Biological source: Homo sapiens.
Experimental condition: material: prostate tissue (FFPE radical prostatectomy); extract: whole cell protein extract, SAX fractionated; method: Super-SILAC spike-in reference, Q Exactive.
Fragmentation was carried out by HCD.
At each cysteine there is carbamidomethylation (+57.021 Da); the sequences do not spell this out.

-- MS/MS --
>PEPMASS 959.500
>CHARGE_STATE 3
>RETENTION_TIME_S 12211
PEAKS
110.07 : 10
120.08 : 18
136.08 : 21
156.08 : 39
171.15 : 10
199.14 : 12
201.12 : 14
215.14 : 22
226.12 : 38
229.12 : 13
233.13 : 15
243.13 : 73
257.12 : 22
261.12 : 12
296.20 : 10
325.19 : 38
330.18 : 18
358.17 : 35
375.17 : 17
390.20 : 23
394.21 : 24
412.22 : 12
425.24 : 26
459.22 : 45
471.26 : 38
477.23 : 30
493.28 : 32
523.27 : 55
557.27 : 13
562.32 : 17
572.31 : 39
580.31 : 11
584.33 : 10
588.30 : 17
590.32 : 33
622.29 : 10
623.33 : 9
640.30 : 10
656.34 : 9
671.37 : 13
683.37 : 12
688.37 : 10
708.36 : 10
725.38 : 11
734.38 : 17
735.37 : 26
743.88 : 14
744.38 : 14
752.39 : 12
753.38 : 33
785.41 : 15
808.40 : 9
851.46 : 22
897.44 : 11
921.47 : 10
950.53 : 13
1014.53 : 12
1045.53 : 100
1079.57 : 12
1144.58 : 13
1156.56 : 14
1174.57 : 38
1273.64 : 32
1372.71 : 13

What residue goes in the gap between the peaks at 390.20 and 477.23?
Gap of 87.03 observed, consistent with residue mass 87.03 for serine (S).

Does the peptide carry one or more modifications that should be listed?
No modification to report.

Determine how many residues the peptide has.
Residue count: 26.

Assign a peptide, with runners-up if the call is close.
LEFSIYPAPQVSTAVVEPYNSILTTH
Probability: 0.99

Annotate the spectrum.
110.07 immonium H, 120.08 immonium F, 136.08 immonium Y, 156.08 y1, 171.15 int. VV-CO, 199.14 int. VV, 201.12 int. SI, 215.14 a2, 226.12 int. PQ, 229.12 int. VE, 233.13 int. YP-CO, 243.13 b2, 257.12 y2, 261.12 int. YP, 325.19 int. PQV, 358.17 y3, 375.17 int. PYN, 390.20 b3, 394.21 int. PAPQ, 412.22 int. PQVS, 425.24 int. VVEP, 459.22 b4-H2O, 471.26 y4, 477.23 b4, 493.28 int. PAPQV, 523.27 y9^2, 562.32 a5, 572.31 b5-H2O, 580.31 int. PAPQVS, 584.33 y5, 590.32 b5, 671.37 y6, 688.37 int. PYNSIL, 735.37 b6-H2O, 753.38 b6, 785.41 y7, 921.47 b8, 1045.53 y9, 1156.56 y10-H2O, 1174.57 y10, 1273.64 y11, 1372.71 y12

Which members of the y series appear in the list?
y1, y2, y3, y4, y5, y6, y7, y9, y10, y11 and y12.